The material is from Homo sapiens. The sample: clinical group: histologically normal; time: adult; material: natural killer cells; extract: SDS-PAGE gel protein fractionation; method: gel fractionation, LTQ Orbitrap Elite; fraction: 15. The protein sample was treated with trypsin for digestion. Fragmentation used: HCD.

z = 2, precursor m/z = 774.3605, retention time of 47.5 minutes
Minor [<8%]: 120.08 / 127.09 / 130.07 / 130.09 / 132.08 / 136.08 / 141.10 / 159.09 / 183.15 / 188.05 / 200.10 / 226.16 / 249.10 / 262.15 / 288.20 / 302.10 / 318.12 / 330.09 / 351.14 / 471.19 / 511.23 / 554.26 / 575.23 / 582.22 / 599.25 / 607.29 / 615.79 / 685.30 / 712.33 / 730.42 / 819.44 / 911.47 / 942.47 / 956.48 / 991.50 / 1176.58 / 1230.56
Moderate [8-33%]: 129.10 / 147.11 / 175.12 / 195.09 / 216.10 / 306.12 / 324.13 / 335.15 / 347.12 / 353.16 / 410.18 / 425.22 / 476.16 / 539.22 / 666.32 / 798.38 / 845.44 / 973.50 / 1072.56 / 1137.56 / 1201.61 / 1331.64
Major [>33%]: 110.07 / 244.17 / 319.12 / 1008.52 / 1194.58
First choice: SQHGEPLLMEYSR as its M+1 isotope
How sure: high
Modified residues: none
Molecular formula: C66H103N19O22S
Cleavages seen: 11 of 12
Order not shown by the fragments: S1-Q2
What each peak is:
1008.52  y8
1194.58  y10
110.07  imm. H
666.32  y11 2+
324.13  int HGE
175.12  y1
353.16  b3
539.22  b5
335.15  b3-H2O
195.09  int HG
1331.64  y11
1137.56  y9
306.12  int HGE-H2O
410.18  b4
798.38  y6
216.10  b2
425.22  y3
685.30  y5
511.23  a5
136.08  imm. Y
911.47  y7
1176.58  y10-H2O
554.26  y4
262.15  y2
991.50  y8-NH3